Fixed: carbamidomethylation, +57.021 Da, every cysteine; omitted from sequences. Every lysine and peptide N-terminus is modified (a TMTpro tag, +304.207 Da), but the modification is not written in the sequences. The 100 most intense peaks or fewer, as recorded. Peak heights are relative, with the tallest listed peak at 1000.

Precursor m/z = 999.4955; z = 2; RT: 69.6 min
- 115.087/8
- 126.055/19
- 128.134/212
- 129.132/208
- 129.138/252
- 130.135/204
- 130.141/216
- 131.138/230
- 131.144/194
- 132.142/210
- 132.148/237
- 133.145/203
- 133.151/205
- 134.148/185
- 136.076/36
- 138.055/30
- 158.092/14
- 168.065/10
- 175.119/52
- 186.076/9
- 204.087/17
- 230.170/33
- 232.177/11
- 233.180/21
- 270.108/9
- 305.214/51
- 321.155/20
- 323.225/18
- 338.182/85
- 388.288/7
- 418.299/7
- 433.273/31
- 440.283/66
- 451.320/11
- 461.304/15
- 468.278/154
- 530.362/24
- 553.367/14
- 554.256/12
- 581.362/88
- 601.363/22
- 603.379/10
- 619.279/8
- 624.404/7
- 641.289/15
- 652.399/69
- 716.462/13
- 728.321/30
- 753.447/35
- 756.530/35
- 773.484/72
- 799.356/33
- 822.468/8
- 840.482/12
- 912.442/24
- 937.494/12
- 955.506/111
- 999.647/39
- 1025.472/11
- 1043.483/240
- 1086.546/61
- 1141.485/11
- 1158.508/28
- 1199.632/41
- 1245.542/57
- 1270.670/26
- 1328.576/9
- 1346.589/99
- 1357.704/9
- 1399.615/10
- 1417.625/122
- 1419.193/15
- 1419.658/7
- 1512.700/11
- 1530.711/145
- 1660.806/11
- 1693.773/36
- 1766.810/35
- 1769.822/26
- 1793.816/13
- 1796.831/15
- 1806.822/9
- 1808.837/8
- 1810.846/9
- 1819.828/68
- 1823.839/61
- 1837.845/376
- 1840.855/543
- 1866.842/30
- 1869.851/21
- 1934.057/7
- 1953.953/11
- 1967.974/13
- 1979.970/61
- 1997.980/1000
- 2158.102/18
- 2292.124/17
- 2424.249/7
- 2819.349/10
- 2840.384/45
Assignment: YLATSDMLASSSEYR, probability 99%
Modifications: only the fixed ones | Matched intensity: 74% | Bond coverage: 13 of 14 | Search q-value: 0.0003 | Neutral mass: 1996.976 Da
Ions assigned: y1 (175.119); y2 (338.182); y4 (554.256); y5 (641.289); y6 (728.321); y7 (799.356); y8 (912.442); y9 (1043.483); y10 (1158.508); y11 (1245.542); y12 (1346.589); y13 (1417.625); y14 (1530.711); b1 (468.278); b2 (581.362); b3 (652.399); b4 (753.447); b5 (840.482); b6 (955.506); b7 (1086.546); b8 (1199.632); b9 (1270.670); b10 (1357.704); b13 (1660.806); y1-NH3 (158.092); y2-NH3 (321.155); y9-H2O (1025.472); y10-NH3 (1141.485); y12-H2O (1328.576); y13-H2O (1399.615); y14-H2O (1512.700); b5-H2O (822.468); b6-H2O (937.494); a1 (440.283); a2 (553.367); a3 (624.404); parent (1997.980); immonium Y (136.076); tag ion (305.214); reporter ion (128.134); reporter ion (129.132); reporter ion (129.138); reporter ion (130.135); reporter ion (130.141); reporter ion (131.138); reporter ion (131.144); reporter ion (132.142); reporter ion (132.148); reporter ion (133.145); reporter ion (133.151); reporter ion (134.148)

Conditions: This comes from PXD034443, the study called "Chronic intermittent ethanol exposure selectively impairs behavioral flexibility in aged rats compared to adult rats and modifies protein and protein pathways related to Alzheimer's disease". organism=Rattus norvegicus. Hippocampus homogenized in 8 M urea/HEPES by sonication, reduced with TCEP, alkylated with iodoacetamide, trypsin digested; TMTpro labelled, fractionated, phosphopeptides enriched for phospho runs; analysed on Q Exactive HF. The sample: material: hippocampus; time: aged (70 weeks old at start); tmt mix: ethanol gavage and water gavage rats; fraction: 2. Proteins were subjected to digestion with trypsin. Tandem mass spectra were obtained on Q Exactive HF.